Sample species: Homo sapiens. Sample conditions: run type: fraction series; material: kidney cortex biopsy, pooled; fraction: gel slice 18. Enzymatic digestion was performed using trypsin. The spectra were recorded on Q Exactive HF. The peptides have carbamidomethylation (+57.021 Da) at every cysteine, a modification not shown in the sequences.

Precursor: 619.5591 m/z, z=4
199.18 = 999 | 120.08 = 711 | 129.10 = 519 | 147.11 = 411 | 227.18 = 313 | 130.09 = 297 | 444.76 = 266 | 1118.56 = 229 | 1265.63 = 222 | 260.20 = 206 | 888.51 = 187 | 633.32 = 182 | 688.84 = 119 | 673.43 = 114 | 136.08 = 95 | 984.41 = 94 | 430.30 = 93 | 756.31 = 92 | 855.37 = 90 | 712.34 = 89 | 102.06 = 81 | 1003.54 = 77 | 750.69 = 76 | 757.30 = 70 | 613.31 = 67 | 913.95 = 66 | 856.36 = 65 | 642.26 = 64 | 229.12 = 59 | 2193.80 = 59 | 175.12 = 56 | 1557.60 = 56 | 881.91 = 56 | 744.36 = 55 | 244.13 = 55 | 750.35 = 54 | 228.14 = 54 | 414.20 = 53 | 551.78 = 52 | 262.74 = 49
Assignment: ILNN(deam)GHAFNVEFDDSQDKAVLK [0.40]; ILNNGHAFN(deam)VEFDDSQDKAVLK [0.35]; ILN(deam)NGHAFNVEFDDSQDKAVLK [0.05]
These differ only in where the modification sits.
From protein: Carbonic anhydrase 2 (CA2, P00918)
Labelled peaks, assuming the first: 102.06 = immonium E; 120.08 = immonium F; 129.10 = y1-H2O; 130.09 = y1-NH3; 147.11 = y1; 199.18 = a2; 227.18 = b2; 229.12 = internal VE; 260.20 = y2; 430.30 = y4; 444.76 = y8++; 633.32 = y11++; 673.43 = y6; 688.84 = y12-H2O++; 712.34 = y19+++; 750.35 = y20+++; 888.51 = y8; 1003.54 = y9; 1118.56 = y10; 1265.63 = y11